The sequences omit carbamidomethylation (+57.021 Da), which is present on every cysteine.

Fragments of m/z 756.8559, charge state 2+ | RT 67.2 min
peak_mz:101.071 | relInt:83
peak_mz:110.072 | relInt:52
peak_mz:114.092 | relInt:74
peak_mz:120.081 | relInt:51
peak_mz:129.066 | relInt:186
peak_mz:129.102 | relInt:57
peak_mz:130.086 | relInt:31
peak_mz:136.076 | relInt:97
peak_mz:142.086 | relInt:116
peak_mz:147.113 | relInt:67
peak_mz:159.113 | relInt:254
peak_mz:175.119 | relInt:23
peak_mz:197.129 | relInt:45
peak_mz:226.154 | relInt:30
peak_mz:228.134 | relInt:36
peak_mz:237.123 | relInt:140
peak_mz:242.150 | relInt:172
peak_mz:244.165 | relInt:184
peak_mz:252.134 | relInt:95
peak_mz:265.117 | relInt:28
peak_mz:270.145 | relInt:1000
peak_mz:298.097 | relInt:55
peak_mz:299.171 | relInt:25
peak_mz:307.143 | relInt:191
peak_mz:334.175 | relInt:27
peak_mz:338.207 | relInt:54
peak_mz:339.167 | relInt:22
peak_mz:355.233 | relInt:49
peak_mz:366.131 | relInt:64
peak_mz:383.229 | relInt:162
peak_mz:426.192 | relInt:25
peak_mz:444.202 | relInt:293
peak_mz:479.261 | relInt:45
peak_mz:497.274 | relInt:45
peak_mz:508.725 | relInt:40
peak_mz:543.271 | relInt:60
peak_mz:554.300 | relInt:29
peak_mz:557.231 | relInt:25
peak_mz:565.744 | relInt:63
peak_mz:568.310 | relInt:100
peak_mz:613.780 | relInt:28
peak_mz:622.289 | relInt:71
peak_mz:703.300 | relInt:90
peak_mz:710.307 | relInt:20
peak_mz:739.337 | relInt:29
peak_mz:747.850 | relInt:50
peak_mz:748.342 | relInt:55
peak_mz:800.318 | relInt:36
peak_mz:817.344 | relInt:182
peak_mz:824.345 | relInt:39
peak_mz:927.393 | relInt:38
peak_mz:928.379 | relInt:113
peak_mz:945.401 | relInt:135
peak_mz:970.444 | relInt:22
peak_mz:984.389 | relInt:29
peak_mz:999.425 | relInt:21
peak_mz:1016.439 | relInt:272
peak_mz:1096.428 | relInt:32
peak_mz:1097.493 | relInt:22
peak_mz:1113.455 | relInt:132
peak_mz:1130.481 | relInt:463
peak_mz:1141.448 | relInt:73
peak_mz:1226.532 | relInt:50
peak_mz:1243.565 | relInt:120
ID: [+27.9949]-LQINAQNCVHCK
Certainty: 0.85
Other contenders: another sequence or form - 0.15
Modifications: formylation on the N-terminus; Calculated mass: 1511.6973 Da; Mass error: -0.0 ppm; Share of listed intensity explained: 75%; Bonds covered: 11 of 11; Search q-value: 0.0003; Source protein: Electron transfer flavoprotein-ubiquinone oxidoreductase, mitochondrial (Etfdh, Q921G7); Protein's organism: Mus musculus; Measured neutral mass: 1511.697 Da
Fragment ions:
mz,ion
101.071,imm. Q
110.072,imm. H
114.092,a(1)
129.102,y(1)-H2O
130.086,y(1)-NH3
142.086,b(1)
147.113,y(1)
228.134,IN internal
242.150,a(2)
252.134,b(2)-H2O
270.145,b(2)
298.097,HC internal
299.171,INA internal
307.143,y(2)
355.233,a(3)
383.229,b(3)
426.192,y(3)-H2O
444.202,y(3)
479.261,b(4)-H2O
497.274,b(4)
508.725,y(8) 2+
543.271,y(4)
557.231,y(9)-NH3 2+
565.744,y(9) 2+
568.310,b(5)
622.289,y(10) 2+
703.300,y(5)
747.850,parent-H2O 2+
748.342,parent-NH3 2+
800.318,y(6)-NH3
817.344,y(6)
928.379,y(7)-NH3
945.401,y(7)
970.444,b(8)
1016.439,y(8)
1113.455,y(9)-NH3
1130.481,y(9)
1226.532,y(10)-NH3
1243.565,y(10)

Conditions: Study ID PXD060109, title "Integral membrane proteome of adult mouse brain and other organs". The origin of the sample is Mus musculus. The sample: genotype: wild type; material: heart; extract: integral membrane fraction (carbonate-extracted); time: adult. Protease for the digest: trypsin.